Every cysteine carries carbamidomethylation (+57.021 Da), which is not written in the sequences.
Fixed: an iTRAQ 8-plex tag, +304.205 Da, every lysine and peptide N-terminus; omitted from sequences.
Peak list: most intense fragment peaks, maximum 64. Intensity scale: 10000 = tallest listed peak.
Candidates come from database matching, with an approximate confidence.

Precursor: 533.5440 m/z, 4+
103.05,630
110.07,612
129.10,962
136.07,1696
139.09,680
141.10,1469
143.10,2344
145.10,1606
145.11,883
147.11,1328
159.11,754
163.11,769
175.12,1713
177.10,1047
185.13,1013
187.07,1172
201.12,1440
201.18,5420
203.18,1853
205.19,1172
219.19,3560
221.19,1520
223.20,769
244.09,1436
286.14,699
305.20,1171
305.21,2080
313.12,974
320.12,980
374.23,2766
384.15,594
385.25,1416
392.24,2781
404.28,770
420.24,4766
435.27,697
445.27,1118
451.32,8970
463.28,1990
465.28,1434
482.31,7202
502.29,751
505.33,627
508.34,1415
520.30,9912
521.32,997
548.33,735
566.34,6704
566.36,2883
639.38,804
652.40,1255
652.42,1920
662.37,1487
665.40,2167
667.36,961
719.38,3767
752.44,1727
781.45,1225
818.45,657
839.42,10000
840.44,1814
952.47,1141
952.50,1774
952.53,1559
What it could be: {"SAGFGDILADQSVDK": 0.99}
Chemical formula: C79[13C]14H151N23[15N]2O31; Mass error: +2.4 ppm; Protein match: 6-phosphogluconate dehydrogenase, decarboxylating (Ahy_A04g017421, A0A445DAZ1); Protein positions: 311-325; Taxon: Arachis hypogaea; Measured neutral mass: 2130.147 Da; Stretches of unproven order: G5-D6, L8-Q11
Annotated peaks:
m/z 839.42: b6
m/z 520.30: b3
m/z 451.32: y1
m/z 566.34: y2
m/z 392.24: b1
m/z 665.40: y3
m/z 305.21: intact tag
m/z 463.28: b2
m/z 952.50: b7
m/z 752.44: y4
m/z 445.27: b2-H2O
m/z 667.36: b4
m/z 639.38: a4
m/z 502.29: b3-H2O
m/z 548.33: y2-H2O
m/z 286.14: internal-GDI

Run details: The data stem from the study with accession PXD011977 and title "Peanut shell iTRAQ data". The sample was prepared from Arachis hypogaea. Proteomic identification and quantitation of peanut shells under different treatment conditions. Samples were iTRAQ-labelled, pooled into two multiplexed sets, and each set was separated into high-pH reversed-phase fractions analysed by LC-MS/MS. Digestion of the proteins employed trypsin. The instrument was TripleTOF 5600.